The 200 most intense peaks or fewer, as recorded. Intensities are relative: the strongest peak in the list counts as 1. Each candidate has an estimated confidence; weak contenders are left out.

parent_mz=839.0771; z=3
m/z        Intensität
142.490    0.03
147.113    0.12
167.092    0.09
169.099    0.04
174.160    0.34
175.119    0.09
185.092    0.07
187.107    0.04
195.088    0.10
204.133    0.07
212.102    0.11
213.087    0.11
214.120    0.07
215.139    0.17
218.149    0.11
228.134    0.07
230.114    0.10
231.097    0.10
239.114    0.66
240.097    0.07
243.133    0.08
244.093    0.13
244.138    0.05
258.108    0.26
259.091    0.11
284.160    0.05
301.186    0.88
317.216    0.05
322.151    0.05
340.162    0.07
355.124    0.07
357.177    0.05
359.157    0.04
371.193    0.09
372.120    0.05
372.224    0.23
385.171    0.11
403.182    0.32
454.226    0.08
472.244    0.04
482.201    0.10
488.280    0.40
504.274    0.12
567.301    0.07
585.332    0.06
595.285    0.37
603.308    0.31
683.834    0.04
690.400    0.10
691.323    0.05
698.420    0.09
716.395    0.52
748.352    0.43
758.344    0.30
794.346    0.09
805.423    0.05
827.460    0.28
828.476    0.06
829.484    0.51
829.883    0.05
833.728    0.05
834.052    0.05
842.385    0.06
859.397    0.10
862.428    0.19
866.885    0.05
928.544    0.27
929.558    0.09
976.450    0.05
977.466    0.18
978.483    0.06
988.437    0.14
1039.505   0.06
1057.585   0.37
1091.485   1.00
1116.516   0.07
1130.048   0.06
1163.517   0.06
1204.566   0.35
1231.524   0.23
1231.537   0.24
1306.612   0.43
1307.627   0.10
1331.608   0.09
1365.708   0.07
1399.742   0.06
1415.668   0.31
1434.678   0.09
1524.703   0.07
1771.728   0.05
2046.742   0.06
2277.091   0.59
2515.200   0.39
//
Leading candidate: SHGAEIYTEQDVQEVLLDGNVAK [probable, 90%]
PTMs: none | Chemical formula: C108H171N29O40 | Backbone bonds with an ion: 16 of 22 | From protein: Pyridine nucleotide-disulfide oxidoreductase domain-containing protein 2 (CELE_F37C4.6, O61196) | Protein positions: 268-290 | Measured neutral mass: 2514.209 Da | Order not shown by the fragments: S1-E5, V12-Q13, G19-N20
Assignments: {"1091.49": "b20-NH3 2+", "716.40": "y7", "829.48": "y8", "488.28": "y5", "1057.59": "y10", "595.29": "b6", "603.31": "y6", "758.34": "b7", "928.54": "y9", "258.11": "internal GAE", "1231.52": "b11", "988.44": "b9", "147.11": "y1", "218.15": "y2", "859.40": "b8", "482.20": "b5", "794.35": "b14 2+", "371.19": "internal GAEI", "240.10": "internal GAE-H2O", "1399.74": "y13", "317.22": "y3", "357.18": "internal VQE", "359.16": "internal TEQ"}

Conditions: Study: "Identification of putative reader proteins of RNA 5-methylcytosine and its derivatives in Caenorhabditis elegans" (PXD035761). Sampled organism(s): Caenorhabditis elegans. The protease used was trypsin. The experiment used Q Exactive as its mass spectrometer. Charge deconvolution was applied to those fragments whose charge was readable.